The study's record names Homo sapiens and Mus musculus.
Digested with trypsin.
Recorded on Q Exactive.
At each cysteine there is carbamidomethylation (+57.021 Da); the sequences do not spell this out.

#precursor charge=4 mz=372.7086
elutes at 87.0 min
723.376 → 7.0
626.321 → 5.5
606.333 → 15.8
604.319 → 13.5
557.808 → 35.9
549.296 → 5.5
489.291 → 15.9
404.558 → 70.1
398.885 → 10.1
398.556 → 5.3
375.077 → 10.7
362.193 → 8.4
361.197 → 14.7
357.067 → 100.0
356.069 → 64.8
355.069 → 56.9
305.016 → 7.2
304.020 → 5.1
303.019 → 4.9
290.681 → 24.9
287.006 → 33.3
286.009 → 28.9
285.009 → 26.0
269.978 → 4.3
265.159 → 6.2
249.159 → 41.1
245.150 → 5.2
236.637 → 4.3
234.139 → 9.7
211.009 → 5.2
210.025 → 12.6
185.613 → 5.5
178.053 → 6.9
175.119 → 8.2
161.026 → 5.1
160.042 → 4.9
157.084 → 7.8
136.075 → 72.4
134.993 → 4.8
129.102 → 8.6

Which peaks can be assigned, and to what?
Y immonium (136.075), y10 3+ (404.558), a2 (249.159), y9 2+ (557.808), y3 (489.291), y10 2+ (606.333), y2 (361.197), y4 (604.319), y1 (175.119), y9-NH3 2+ (549.296), y3 2+ (245.150), y3-NH3 2+ (236.637)

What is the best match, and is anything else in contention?
YIPSRGPLDKWR (very strong, 99%)

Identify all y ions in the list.
y1, y2, y3, y4, y9 and y10.

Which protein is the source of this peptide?
Large ribosomal subunit protein uL16 (RPL10, P27635, Homo sapiens), residues 199 to 210.

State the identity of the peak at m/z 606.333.
The signal at m/z 606.333 corresponds to y10 2+, namely the last 10 residues (PSRGPLDKWR), charge 2+.